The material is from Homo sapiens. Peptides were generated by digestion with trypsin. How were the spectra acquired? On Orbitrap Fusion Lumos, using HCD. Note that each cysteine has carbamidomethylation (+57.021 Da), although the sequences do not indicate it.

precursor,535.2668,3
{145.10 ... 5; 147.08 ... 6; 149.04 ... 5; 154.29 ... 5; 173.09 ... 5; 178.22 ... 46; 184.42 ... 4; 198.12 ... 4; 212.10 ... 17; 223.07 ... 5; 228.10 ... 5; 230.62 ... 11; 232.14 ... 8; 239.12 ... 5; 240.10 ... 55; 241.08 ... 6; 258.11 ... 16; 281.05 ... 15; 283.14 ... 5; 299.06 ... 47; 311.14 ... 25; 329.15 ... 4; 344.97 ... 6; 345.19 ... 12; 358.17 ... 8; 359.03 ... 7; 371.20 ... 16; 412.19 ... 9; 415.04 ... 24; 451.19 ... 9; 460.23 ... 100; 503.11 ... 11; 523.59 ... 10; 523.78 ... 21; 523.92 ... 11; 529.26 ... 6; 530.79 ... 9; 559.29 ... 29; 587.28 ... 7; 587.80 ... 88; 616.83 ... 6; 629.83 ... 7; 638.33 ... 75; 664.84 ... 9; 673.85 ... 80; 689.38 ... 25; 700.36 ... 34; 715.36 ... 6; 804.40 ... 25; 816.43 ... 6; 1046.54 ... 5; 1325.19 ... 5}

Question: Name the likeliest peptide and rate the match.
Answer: EQATGAK[GG]DTKPMGR (0.99)

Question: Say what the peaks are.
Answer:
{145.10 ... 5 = int. AT-28; 147.08 ... 6 = ?; 149.04 ... 5 = ?; 154.29 ... 5 = ?; 173.09 ... 5 = int. AT; 178.22 ... 46 = ?; 184.42 ... 4 = ?; 198.12 ... 4 = ?; 212.10 ... 17 = ?; 223.07 ... 5 = ?; 228.10 ... 5 = ?; 230.62 ... 11 = y4^2+; 232.14 ... 8 = y2; 239.12 ... 5 = ?; 240.10 ... 55 = b2-18; 241.08 ... 6 = b2-17; 258.11 ... 16 = b2; 281.05 ... 15 = ?; 283.14 ... 5 = ?; 299.06 ... 47 = ?; 311.14 ... 25 = b3-18; 329.15 ... 4 = b3; 344.97 ... 6 = ?; 345.19 ... 12 = y6^2+; 358.17 ... 8 = int. K[GG]D; 359.03 ... 7 = ?; 371.20 ... 16 = int. GAK[GG]; 412.19 ... 9 = b4-18; 415.04 ... 24 = ?; 451.19 ... 9 = ?; 460.23 ... 100 = y4; 503.11 ... 11 = ?; 523.59 ... 10 = ?; 523.78 ... 21 = y8^2+; 523.92 ... 11 = ?; 529.26 ... 6 = precursor-18^3+; 530.79 ... 9 = ?; 559.29 ... 29 = y9^2+; 587.28 ... 7 = ?; 587.80 ... 88 = y10^2+; 616.83 ... 6 = ?; 629.83 ... 7 = ?; 638.33 ... 75 = y11^2+; 664.84 ... 9 = y12-18^2+; 673.85 ... 80 = y12^2+; 689.38 ... 25 = y6; 700.36 ... 34 = ?; 715.36 ... 6 = ?; 804.40 ... 25 = y7; 816.43 ... 6 = ?; 1046.54 ... 5 = y8; 1325.19 ... 5 = ?}

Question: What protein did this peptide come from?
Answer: Induced myeloid leukemia cell differentiation protein Mcl-1 (MCL1, Q07820), residues 188 to 201.

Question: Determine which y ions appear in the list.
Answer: y2, y4, y6, y7, y8, y9, y10, y11 and y12.